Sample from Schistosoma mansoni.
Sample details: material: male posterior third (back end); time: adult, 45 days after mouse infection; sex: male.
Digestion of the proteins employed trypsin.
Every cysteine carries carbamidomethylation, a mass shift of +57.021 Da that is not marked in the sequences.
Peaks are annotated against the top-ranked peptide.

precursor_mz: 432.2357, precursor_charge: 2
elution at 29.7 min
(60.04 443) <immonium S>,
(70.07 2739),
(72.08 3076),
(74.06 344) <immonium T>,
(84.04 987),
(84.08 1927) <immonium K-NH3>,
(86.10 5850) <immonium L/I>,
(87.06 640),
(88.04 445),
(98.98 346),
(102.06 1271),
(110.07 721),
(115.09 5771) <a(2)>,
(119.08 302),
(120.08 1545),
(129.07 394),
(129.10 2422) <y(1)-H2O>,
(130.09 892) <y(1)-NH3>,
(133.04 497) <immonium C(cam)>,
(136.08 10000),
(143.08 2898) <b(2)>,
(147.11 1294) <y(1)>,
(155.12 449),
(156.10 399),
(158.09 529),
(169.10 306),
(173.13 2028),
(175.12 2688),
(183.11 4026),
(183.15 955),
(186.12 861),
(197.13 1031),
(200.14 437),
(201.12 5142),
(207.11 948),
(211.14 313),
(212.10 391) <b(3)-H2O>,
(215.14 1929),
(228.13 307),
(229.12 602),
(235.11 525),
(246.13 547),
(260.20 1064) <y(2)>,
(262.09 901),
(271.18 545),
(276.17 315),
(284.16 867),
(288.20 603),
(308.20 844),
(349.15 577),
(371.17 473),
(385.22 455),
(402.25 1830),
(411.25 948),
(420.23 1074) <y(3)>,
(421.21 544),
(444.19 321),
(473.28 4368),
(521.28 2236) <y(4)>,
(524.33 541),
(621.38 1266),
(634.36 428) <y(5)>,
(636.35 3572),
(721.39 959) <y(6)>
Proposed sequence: AASLTCLK (confidence 0.99)
Error: -1.6 ppm
Bond coverage: 6 of 7